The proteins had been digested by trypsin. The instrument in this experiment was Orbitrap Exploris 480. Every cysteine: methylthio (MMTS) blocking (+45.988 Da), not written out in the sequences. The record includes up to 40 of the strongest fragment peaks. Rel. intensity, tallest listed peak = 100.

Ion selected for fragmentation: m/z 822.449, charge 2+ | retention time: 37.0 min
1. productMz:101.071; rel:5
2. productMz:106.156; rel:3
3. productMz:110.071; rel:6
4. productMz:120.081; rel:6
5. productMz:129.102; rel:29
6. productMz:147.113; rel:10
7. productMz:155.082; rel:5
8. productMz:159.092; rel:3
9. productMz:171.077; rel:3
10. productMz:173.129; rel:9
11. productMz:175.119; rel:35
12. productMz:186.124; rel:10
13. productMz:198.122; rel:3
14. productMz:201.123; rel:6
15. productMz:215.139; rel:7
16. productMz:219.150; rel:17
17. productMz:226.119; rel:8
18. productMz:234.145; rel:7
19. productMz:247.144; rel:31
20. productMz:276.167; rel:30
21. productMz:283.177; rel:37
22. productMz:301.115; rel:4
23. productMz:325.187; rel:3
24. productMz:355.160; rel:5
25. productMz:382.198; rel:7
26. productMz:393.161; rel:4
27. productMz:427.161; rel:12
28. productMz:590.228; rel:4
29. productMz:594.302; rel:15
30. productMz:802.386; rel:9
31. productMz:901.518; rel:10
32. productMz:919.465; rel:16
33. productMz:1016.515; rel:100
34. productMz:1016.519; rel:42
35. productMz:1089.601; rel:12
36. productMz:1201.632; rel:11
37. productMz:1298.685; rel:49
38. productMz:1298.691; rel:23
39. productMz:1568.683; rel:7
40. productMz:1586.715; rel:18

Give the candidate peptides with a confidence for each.
* VFVPGKPPIDYQGAR, near certain

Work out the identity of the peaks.
101.071 → Q immonium
120.081 → F immonium
155.082 → internal PG
175.119 → y1
186.124 → internal GK
219.150 → a2
247.144 → b2
283.177 → internal PGK
594.302 → y5
919.465 → y8
1016.515 → y9
1201.632 → y11
1298.685 → y12

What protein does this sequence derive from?
Protein disulfide-isomerase like 2-2 (PDIL2-2, Q9MAU6), residues 110 to 124 (other genes whose proteins hold it: 3).

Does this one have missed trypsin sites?
Missed sites: 0.